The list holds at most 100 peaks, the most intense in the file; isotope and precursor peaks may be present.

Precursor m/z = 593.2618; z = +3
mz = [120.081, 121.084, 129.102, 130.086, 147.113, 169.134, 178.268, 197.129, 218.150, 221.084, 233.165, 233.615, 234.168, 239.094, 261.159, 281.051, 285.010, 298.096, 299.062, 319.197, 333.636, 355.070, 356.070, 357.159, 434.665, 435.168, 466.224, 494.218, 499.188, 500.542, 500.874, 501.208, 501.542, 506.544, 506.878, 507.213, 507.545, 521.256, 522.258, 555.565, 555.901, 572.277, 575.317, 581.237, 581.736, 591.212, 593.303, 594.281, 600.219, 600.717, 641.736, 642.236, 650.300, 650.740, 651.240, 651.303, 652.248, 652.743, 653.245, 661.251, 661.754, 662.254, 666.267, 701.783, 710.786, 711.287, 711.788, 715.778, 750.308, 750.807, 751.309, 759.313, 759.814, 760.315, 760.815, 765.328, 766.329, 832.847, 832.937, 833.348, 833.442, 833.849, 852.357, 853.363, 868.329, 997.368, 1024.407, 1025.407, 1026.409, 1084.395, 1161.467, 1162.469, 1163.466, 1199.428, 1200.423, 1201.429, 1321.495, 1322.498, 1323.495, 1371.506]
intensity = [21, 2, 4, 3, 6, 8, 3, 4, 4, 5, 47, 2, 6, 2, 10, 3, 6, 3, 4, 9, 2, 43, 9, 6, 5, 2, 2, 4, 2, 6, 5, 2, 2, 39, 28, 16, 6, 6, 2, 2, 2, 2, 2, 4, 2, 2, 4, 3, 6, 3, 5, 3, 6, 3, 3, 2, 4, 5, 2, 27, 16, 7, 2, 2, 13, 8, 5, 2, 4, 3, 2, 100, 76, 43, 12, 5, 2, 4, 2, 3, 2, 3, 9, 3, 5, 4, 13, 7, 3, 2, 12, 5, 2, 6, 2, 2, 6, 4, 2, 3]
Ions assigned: y1+ (147.113) | y2+ (218.150) | y3+ (319.197) | y5+ (521.256) | y6+ (650.300) | y7+ (765.328) | y8+ (852.357) | y9+ (1024.407) | y10+ (1161.467) | y10++ (581.237) | y11+ (1321.495) | y11++ (661.251) | y12++ (710.786) | y13++ (759.313) | y13+++ (506.544) | y14++ (832.847) | y14+++ (555.565) | b2+ (261.159) | y1-H2O+ (129.102) | y1-NH3+ (130.086) | y11-H2O++ (652.248) | y11-NH3++ (652.743) | y12-H2O++ (701.783) | y13-H2O++ (750.308) | a2+ (233.165) | int(PV-CO) (169.134) | int(PV) (197.129) | int(C[Carbamidomethyl]H) (298.096) | int(PVC[Carbamidomethyl]) (357.159) | int(PVC[Carbamidomethyl]H) (494.218) | int(PVC[Carbamidomethyl]HD[Carbamidomethyl]) (666.267) | imm F (120.081) | imm F 13C (121.084) | a2+ 13C (234.168) | y13+++ 13C (506.878) | y13+++ 13C2 (507.213) | y13+++ 13C3 (507.545) | y5+ 13C (522.258) | y14+++ 13C (555.901) | y10++ 13C (581.736) | y6+ 13C (651.303) | y11-NH3++ 13C (653.245) | y11++ 13C (661.754) | y11++ 13C2 (662.254) | y12++ 13C (711.287) | y12++ 13C2 (711.788) | y13-H2O++ 13C (750.807) | y13-H2O++ 13C2 (751.309) | y13++ 13C (759.814) | y13++ 13C2 (760.315) | y13++ 13C3 (760.815) | y7+ 13C (766.329) | y14++ 13C (833.348) | y14++ 13C2 (833.849) | y8+ 13C (853.363) | y9+ 13C (1025.407) | y9+ 13C2 (1026.409) | y10+ 13C (1162.469) | y10+ 13C2 (1163.466) | y11+ 13C (1322.498) | y11+ 13C2 (1323.495)
Proposed sequence: LFPVC[Carbamidomethyl]HD[Carbamidomethyl]SDESDTAK (0.90)
Modifications: carbamidomethylation on C5 and carbamidomethylation on D7
Monoisotopic mass: 1776.7625 Da
Precursor error: +0.6 ppm
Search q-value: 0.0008
Source protein: DNA (cytosine-5)-methyltransferase 3A (DNMT3A, Q9Y6K1)
Organism: Homo sapiens

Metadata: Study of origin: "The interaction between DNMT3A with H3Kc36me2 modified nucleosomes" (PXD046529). Biological source: Homo sapiens. Conditions of this sample: material: recombinant DNMT3A1 (1-427) in complex with H3Kc36me2 nucleosomes; treatment: EDC/sulfo-NHS cross-linking; extract: gel bands above DNMT3A1 1-427, tryptic digest. The proteins underwent trypsin digestion. The instrument in this experiment was Orbitrap Fusion Lumos.